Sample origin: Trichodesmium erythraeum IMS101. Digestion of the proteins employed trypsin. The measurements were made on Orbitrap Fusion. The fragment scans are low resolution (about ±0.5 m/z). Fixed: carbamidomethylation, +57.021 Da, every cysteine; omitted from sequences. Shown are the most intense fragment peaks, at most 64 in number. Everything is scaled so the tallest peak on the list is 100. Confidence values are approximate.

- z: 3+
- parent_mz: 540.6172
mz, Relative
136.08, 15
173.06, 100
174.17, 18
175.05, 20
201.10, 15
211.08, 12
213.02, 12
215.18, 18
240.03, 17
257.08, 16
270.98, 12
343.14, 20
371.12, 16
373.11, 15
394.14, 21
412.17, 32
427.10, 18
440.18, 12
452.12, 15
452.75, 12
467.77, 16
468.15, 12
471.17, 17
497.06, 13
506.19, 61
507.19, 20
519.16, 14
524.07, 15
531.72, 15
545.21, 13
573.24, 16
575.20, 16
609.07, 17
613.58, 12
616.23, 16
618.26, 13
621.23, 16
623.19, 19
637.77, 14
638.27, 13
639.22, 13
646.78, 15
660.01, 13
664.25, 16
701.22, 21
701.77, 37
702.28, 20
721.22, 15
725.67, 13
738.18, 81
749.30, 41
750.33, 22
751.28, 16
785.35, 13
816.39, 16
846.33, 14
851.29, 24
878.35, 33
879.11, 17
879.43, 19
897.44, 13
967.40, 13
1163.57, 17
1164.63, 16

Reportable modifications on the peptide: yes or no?
No, nothing to report.

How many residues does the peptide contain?
A total of 14 residues.

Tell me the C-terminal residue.
R, that is, arginine.

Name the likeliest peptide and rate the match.
SLQQTAIEKDYPAR
How sure: 99%

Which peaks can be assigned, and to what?
173.06 [a2+] | 506.19 [y4+] | 749.30 [y6+] | 701.77 [y12-H2O++ or y12-NH3++] | 878.35 [y7+] | 750.33 [y6+ M+1] | 343.14 [y3+] | 507.19 [y4+ M+1] | 175.05 [y1+] | 1163.57 [y10+] | 621.23 [y5+] | 1164.63 [y10+ M+1] | 201.10 [b2+] | 531.72 [y9++] | 136.08 [immonium Y] | 646.78 [y11++] | 440.18 [b4-NH3+ or y7++]

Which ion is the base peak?
Ion a2+ is the peak at m/z 173.06: the first 2 residues (SL), charge 1+, minus CO.